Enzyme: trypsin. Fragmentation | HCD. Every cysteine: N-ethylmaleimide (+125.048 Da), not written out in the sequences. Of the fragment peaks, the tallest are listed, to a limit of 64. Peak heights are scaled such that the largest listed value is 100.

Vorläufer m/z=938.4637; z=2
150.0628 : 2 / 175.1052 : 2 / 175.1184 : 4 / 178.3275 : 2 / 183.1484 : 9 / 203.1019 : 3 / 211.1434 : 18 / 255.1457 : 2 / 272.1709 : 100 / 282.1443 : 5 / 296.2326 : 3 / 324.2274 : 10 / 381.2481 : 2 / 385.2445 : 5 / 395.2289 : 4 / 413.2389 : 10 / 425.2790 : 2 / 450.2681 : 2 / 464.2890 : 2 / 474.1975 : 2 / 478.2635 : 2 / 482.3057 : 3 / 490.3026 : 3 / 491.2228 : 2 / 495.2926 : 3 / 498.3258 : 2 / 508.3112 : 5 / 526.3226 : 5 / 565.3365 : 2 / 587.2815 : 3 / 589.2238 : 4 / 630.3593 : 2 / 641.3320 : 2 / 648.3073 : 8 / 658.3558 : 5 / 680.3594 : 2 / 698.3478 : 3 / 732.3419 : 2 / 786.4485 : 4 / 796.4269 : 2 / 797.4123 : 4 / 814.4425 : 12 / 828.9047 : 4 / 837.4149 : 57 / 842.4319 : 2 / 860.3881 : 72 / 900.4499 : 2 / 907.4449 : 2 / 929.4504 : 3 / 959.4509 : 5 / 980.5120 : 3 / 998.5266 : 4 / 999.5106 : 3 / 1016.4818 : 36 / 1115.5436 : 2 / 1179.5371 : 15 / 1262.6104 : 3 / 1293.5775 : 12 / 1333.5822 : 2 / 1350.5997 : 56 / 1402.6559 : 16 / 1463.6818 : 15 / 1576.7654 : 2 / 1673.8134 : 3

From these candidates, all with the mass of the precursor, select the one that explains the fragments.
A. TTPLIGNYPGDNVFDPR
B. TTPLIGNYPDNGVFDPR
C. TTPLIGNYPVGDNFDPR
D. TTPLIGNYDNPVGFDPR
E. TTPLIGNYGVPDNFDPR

E (TTPLIGNYGVPDNFDPR).

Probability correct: 0.99
Fragment assignments: a2+ 175.11, y1+ 175.12, internal PL-CO 183.15, b2+ 203.10, internal PL 211.14, y2-NH3+ 255.15, y2+ 272.17, b3-H2O+ 282.14, internal PLI 324.23, internal PLIG 381.25, a4+ 385.24, b4-H2O+ 395.23, b4+ 413.24, internal PDNF 474.20, internal PLIGN 495.29, a5+ 498.33, b5-H2O+ 508.31, b5+ 526.32, b6-H2O+ 565.34, internal PDNFD 589.22, y5+ 648.31, internal PLIGNY 658.36, b7-NH3+ 680.36, y13++ 732.34, y15-NH3++ 828.90, y15++ 837.41, b8-H2O+ 842.43, y7+ 860.39, b9-NH3+ 900.45, parent-H2O++ 929.45, y8+ 959.45, b10-H2O+ 998.53, b10-NH3+ 999.51, y9+ 1016.48, y10+ 1179.54, y11+ 1293.58, y12-NH3+ 1333.58, y12+ 1350.60, y13+ 1463.68, y14+ 1576.77, y15+ 1673.81